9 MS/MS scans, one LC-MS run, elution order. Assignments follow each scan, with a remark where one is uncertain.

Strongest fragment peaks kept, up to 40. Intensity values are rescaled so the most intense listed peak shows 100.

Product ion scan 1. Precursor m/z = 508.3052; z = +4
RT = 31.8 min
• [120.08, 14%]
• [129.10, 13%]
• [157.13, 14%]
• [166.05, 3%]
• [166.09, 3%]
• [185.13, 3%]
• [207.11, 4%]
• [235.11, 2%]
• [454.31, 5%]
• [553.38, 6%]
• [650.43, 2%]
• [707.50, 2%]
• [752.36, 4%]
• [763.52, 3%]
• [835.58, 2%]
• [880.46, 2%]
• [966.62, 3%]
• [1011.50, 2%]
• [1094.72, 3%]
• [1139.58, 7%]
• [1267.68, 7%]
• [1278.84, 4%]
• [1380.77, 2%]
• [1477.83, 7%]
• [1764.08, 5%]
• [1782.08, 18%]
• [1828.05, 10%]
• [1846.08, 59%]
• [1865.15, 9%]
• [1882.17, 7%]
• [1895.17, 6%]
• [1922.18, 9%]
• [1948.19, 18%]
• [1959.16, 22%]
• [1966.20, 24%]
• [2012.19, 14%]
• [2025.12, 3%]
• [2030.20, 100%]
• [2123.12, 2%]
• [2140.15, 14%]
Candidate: ALIRVPLKKMKSIRETM[+15.9949]
Match probability: 0.99
Backbone bonds with an ion: 11 of 16
Protein match: Gastricsin (Pgc, Q9D7R7)
Ion assignments: 166.05: y1 | 752.36: y6 | 880.46: y7 | 1011.50: y8 | 1139.58: y9 | 1267.68: y10 | 1380.77: y11 | 1477.83: y12 | 1846.08: y15 | 1959.16: y16 | 185.13: b2 | 454.31: b4 | 553.38: b5 | 650.43: b6 | 763.52: b7 | 1278.84: b11 | 1865.15: b16 | 1782.08: y15-CH4SO | 1828.05: y15-H2O | 1895.17: y16-CH4SO | 157.13: a2 | 2030.20: prec

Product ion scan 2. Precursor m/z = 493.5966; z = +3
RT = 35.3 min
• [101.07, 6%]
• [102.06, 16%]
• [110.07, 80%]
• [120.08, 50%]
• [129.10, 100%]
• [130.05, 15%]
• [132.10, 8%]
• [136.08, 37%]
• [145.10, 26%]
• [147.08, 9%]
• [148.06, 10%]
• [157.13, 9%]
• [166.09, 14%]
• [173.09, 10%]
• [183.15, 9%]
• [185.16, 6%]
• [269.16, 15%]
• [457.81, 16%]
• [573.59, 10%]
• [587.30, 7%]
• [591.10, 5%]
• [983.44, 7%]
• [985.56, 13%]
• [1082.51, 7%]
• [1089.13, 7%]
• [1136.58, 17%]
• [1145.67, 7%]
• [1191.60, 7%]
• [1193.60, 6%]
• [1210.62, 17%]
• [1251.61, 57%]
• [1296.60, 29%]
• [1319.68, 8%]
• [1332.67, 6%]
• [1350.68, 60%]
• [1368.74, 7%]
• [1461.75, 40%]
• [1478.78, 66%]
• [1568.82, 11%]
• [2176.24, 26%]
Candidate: KVDYNRLGYTHL
Match probability: 0.90
Backbone bonds with an ion: 5 of 11
Protein match: Dolichyl-diphosphooligosaccharide--protein glycosyltransferase 48 kDa subunit (Ddost, O54734)
Ion assignments: 132.10: y1 | 269.16: y2 | 1136.58: y9 | 1251.61: y10 | 1350.68: y11 | 1210.62: b10 | 1332.67: y11-H2O | 1193.60: b10-NH3 | 1478.78: prec | 110.07: immonium H | 136.08: immonium Y

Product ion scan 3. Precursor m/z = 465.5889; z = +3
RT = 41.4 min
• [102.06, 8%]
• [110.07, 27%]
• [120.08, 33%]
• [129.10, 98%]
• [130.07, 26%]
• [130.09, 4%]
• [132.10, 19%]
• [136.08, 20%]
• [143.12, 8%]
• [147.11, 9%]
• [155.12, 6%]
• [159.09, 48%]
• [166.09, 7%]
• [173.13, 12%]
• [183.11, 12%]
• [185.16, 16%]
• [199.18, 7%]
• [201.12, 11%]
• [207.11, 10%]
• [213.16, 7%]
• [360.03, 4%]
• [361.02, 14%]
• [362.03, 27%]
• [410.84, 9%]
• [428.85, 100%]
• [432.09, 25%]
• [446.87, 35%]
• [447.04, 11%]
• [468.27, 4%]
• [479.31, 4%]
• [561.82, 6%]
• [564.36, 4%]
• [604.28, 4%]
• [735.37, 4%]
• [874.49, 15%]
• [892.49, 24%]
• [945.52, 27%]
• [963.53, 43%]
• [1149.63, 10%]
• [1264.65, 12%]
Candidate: VLIRHGESAWNL
Match probability: 0.90
Backbone bonds with an ion: 5 of 11
Protein match: Phosphoglycerate mutase 1 (Pgam1, Q9DBJ1)
Ion assignments: 132.10: y1 | 213.16: b2 | 892.49: b8 | 963.53: b9 | 1149.63: b10 | 874.49: b8-H2O | 945.52: b9-H2O | 185.16: a2 | 102.06: immonium E | 110.07: immonium H | 159.09: immonium W

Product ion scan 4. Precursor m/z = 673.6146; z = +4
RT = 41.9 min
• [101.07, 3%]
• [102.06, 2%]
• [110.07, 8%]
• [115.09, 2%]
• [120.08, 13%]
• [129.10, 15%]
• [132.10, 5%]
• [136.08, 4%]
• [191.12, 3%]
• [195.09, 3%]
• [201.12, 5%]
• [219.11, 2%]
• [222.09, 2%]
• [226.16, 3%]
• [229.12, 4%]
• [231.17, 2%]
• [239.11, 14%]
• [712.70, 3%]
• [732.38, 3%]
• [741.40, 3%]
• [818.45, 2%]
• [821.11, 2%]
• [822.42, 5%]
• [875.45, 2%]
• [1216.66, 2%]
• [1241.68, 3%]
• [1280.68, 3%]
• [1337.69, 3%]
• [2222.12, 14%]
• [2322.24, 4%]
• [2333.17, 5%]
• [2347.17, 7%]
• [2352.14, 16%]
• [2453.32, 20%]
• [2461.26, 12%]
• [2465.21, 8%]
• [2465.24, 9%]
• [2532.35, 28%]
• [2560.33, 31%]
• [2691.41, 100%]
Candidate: THKSEIAHRFKDLGEEHFKGLVL
Match probability: 0.60
Could also be: other (0.40)
Ion assignments: 132.10: y1 | 231.17: y2 | 1241.68: y11 | 2453.32: y21 | 818.45: y21+++ | 239.11: b2 | 875.45: b15++ | 2461.26: b21 | 821.11: b21+++ | 2560.33: b22 | 1280.68: b22++ | 219.11: b4-NH3++ | 2532.35: a22 | 102.06: immonium E | 110.07: immonium H | 120.08: immonium F

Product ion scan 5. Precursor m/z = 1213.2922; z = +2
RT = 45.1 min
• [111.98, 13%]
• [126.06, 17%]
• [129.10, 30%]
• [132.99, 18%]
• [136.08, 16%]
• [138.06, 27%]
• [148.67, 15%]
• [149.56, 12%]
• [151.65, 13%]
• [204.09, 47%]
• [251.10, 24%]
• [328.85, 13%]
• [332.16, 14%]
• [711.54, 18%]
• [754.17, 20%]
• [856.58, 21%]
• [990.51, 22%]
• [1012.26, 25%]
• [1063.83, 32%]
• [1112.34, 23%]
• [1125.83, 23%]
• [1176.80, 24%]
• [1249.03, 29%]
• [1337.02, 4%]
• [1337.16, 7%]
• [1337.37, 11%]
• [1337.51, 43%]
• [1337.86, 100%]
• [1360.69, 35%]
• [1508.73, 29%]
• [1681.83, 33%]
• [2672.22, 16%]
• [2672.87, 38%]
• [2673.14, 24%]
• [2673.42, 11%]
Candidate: no reliable match

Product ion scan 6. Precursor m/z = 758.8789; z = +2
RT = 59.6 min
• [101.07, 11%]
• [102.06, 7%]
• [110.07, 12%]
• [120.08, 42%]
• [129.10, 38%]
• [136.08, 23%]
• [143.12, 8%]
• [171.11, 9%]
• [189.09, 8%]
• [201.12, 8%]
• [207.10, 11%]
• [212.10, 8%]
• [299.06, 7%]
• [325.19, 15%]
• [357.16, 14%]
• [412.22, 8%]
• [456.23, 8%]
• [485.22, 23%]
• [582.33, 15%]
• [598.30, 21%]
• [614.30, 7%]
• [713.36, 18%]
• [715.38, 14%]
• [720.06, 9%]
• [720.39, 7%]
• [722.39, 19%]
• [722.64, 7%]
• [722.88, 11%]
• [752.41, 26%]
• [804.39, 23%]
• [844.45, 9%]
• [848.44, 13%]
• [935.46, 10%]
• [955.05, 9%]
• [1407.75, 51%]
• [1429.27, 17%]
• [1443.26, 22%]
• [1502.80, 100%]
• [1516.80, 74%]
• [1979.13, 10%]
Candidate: AVSPNLMPMQQIST
Match probability: 0.90
Backbone bonds with an ion: 4 of 13
Protein match: Succinyl-CoA:3-ketoacid coenzyme A transferase 1, mitochondrial (Oxct1, Q9D0K2)
Ion assignments: 207.10: y2 | 804.39: y7 | 171.11: b2 | 582.33: b6 | 713.36: b7 | 102.06: y1-H2O | 189.09: y2-H2O | 143.12: a2 | 101.07: immonium Q

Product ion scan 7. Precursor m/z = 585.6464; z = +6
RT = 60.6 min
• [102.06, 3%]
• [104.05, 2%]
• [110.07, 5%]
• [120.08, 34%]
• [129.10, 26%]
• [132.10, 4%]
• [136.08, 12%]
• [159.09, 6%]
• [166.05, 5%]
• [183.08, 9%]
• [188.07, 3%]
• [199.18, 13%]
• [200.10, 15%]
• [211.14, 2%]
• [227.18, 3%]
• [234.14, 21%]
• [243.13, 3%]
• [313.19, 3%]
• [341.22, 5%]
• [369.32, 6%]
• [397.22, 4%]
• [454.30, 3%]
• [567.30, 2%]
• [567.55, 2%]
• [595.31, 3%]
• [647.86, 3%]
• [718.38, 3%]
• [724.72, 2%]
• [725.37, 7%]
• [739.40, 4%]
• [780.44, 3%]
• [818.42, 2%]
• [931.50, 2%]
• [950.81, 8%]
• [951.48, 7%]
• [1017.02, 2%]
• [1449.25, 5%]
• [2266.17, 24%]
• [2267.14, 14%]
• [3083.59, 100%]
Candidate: none found

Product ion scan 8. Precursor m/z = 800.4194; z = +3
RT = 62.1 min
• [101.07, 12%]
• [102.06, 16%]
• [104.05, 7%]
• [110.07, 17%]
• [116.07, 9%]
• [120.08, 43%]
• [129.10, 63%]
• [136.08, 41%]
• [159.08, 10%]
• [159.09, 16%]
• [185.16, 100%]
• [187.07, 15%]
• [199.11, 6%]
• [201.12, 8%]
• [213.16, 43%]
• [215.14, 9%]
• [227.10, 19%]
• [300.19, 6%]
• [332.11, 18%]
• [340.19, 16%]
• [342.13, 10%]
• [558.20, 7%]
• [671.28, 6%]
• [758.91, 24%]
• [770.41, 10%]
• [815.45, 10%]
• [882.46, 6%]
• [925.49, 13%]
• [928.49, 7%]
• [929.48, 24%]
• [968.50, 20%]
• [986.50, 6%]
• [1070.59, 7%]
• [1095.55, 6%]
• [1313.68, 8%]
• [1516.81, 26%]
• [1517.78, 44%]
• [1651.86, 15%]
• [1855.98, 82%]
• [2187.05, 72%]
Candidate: IVSEDPELPYMRPPLSKELW
Match probability: 0.90
Backbone bonds with an ion: 5 of 19
Protein match: Apoptosis-inducing factor 1, mitochondrial (Aifm1, Q9Z0X1)
Ion assignments: 1516.81: y12 | 758.91: y12++ | 815.45: y13++ | 1855.98: y15 | 928.49: y15++ | 2187.05: y18 | 213.16: b2 | 300.19: b3 | 968.50: b17-NH3++ | 185.16: a2 | 199.11: internal-PE-CO | 201.12: internal-LS | 227.10: internal-PE | 332.11: internal-SED | 340.19: internal-PEL | 342.13: internal-EDP | 102.06: immonium E | 104.05: immonium M | 136.08: immonium Y | 159.09: immonium W

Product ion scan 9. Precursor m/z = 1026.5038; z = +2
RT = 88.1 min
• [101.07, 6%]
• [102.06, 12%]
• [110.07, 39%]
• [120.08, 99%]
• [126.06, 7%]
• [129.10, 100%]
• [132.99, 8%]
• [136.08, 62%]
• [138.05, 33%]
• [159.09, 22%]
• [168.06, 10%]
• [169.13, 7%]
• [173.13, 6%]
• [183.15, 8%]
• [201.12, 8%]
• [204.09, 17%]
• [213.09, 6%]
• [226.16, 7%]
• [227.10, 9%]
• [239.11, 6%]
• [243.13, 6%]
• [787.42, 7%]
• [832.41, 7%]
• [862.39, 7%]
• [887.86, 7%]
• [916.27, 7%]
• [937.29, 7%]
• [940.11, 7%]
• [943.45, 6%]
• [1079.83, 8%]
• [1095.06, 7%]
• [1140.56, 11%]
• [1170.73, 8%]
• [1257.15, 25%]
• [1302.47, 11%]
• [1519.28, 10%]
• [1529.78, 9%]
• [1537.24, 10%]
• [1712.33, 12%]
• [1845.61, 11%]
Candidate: no reliable match

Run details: Origin (species): Mus musculus. These peptides were analyzed without prior protease digestion. Spectrometer: Q Exactive.